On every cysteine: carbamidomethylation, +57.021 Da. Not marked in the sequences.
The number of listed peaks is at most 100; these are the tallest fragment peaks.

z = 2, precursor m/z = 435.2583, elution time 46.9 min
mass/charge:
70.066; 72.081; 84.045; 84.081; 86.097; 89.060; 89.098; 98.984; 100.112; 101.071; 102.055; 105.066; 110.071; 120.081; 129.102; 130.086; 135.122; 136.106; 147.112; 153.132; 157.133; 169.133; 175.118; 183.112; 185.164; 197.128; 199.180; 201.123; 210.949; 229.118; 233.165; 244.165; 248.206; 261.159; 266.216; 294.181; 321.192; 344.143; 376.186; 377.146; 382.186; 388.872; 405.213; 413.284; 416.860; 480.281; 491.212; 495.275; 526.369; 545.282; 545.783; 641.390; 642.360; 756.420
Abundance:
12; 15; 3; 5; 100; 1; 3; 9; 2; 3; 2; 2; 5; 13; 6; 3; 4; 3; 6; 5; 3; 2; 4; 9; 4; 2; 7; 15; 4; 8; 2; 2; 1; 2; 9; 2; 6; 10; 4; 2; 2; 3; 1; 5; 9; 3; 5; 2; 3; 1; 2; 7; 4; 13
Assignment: LDDLFLK[Label:13C(6)]
Probability: 99%
Calculated mass: 868.5001 Da
Precursor mass error: +2.2 ppm
Matched intensity: 58%
Backbone bonds with an ion: 6 of 6
Source protein: Leucine-rich PPR motif-containing protein, mitochondrial (Lrpprc, Q6PB66)
Location: 1349-1355
Taxon: Mus musculus
Peak assignments: y1 = 153.132, y2 = 266.216, y3 = 413.284, y4 = 526.369, y5 = 641.390, y6 = 756.420, b2 = 229.118, b3 = 344.143, y1-H2O = 135.122, y1-NH3 = 136.106, y2-H2O = 248.206, a2 = 201.123, int(LF-CO) = 233.165, int(LF) = 261.159, int(DLF) = 376.186, int(DDLF) = 491.212, L/I immonium = 86.097, F immonium = 120.081

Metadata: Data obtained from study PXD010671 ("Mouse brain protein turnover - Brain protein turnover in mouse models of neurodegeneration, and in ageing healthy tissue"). The sample originates from Mus musculus. Mice fed 13C6-lysine diet for 6-8 days; tissue fractionated, proteins detergent-extracted, SDS-PAGE, 16 gel slices in-gel trypsin digested; nanoLC C18 120 min gradient, Q Exactive Plus DDA HCD; SILAM turnover and label-free quantification in MaxQuant. Sample details: medium: heavy lysine (13C6-lysine) diet. Proteins were subjected to digestion with trypsin. Ions fragmented via HCD.